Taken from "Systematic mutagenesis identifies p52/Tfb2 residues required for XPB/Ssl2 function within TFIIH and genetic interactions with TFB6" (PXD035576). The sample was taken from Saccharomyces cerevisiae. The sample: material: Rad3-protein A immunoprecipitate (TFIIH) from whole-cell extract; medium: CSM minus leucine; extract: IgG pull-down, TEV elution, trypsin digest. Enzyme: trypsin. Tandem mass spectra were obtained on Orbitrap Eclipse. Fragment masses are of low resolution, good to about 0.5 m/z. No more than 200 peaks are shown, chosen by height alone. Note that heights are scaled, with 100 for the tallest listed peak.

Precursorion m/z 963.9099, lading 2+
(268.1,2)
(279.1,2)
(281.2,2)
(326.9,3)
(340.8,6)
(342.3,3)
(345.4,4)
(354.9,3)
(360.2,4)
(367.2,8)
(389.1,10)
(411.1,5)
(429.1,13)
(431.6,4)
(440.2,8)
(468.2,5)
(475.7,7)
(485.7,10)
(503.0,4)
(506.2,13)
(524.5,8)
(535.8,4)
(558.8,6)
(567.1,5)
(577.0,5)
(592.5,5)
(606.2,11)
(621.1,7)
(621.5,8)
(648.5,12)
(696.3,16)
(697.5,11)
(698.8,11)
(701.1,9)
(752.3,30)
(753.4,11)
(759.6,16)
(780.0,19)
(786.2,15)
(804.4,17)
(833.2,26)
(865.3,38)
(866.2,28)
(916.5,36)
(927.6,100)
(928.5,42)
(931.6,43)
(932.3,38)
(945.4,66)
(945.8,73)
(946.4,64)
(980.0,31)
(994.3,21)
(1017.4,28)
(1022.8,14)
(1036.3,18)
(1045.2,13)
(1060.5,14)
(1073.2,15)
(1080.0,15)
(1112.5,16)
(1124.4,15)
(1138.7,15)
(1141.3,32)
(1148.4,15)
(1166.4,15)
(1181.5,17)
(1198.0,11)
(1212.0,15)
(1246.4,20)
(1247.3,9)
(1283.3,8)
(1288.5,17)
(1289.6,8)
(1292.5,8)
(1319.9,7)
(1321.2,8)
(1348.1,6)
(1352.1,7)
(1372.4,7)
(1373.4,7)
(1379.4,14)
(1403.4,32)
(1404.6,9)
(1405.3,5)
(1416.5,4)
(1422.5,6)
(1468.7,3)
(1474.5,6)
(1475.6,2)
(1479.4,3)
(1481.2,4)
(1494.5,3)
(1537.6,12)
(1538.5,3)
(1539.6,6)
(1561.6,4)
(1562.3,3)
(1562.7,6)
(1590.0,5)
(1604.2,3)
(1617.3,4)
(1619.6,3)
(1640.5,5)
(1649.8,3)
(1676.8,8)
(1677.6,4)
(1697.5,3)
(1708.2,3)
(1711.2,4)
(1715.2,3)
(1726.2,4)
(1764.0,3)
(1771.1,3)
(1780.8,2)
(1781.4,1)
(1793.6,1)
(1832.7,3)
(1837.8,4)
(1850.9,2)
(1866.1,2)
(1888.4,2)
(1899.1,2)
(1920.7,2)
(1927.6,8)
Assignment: SYDSADFFEIMDMLDK [probable]
Measured neutral mass: 1925.805 Da
Stretches of unproven order: S1-Y2, A5-D6, M11-D12, M13-K16
Peak labels: 506.2 is y4; 752.3 is y6; 865.3 is y7; 994.3 is y8; 1141.3 is y9; 1288.5 is y10; 1474.5 is y12; 1561.6 is y13; 1676.8 is y14; 786.2 is b7; 1124.4 is y9-NH3; 1403.4 is y11 or b12-H2O; 753.4 is y6 isotope; 1289.6 is y10 isotope; 1475.6 is y12 isotope